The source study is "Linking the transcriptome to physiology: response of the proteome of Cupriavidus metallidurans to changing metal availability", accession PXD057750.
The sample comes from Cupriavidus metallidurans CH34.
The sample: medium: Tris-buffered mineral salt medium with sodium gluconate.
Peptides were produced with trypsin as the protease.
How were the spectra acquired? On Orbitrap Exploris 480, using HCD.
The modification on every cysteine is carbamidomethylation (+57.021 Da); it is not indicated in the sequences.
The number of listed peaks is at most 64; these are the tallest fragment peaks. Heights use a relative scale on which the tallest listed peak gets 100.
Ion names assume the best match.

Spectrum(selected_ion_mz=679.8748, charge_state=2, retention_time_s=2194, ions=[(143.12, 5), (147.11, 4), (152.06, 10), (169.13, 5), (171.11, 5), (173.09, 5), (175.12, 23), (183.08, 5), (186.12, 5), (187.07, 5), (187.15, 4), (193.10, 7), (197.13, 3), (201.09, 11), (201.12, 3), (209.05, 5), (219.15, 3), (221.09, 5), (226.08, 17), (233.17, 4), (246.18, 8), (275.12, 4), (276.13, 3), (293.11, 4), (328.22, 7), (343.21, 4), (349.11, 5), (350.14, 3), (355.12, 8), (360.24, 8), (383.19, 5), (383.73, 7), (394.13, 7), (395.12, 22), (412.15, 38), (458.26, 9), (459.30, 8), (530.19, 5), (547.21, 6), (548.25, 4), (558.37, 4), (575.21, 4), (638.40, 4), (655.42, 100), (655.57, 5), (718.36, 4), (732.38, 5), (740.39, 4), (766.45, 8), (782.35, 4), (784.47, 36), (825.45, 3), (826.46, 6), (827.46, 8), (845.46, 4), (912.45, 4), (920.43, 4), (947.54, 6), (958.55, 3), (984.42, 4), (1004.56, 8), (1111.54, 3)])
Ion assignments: y1 = 147.11; y2 = 246.18; y4 = 458.26; y6 = 732.38; y7 = 845.46; y8 = 958.55; b2 = 201.09; y7-H2O = 827.46; b2-H2O = 183.08; b4-H2O = 383.19; a2 = 173.09
Plausible peptides:
- EAVTIIHHPDVK 0.90
Cleavages seen: 7 of 11
Protein: 3-methylmercaptopropionyl-CoA dehydrogenase (Rmet_0739, Q1LQF1)
Protein positions: 334-345
Observed mass: 1357.735 Da